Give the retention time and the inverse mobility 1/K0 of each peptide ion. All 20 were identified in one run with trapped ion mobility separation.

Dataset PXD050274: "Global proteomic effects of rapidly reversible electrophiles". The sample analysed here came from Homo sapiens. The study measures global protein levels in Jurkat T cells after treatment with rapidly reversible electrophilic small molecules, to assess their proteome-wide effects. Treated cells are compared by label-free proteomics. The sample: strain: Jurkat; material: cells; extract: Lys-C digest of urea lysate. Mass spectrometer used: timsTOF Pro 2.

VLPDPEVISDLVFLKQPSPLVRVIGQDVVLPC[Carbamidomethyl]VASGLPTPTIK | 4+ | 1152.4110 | 54.9 min | 1.123
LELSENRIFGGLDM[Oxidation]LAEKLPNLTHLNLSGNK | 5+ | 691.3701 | 48.2 min | 0.970
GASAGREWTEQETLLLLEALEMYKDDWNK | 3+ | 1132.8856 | 52.2 min | 1.256
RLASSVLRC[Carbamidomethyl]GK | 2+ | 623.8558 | 17.1 min | 0.925
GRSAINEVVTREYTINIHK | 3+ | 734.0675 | 27.8 min | 0.937
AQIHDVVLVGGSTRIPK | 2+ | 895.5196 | 27.2 min | 1.178
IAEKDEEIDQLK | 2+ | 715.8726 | 22.3 min | 0.990
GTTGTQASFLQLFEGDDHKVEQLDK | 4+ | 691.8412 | 39.2 min | 0.867
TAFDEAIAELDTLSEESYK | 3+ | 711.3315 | 50.3 min | 0.941
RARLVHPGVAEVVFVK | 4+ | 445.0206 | 26.3 min | 0.806
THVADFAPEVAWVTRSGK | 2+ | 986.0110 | 34.4 min | 1.215
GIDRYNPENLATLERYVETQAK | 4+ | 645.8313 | 38.4 min | 0.899
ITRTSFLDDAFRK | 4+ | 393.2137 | 29.0 min | 0.720
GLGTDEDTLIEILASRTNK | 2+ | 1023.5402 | 42.9 min | 1.243
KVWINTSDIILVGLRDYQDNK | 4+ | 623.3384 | 41.7 min | 0.838
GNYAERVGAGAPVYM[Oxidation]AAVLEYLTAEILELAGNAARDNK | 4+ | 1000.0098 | 56.7 min | 1.092
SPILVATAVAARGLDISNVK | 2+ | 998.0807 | 41.2 min | 1.270
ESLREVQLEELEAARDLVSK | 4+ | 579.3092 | 38.1 min | 0.827
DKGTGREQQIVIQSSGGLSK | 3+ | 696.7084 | 22.9 min | 0.861
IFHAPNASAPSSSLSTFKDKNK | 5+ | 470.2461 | 24.4 min | 0.785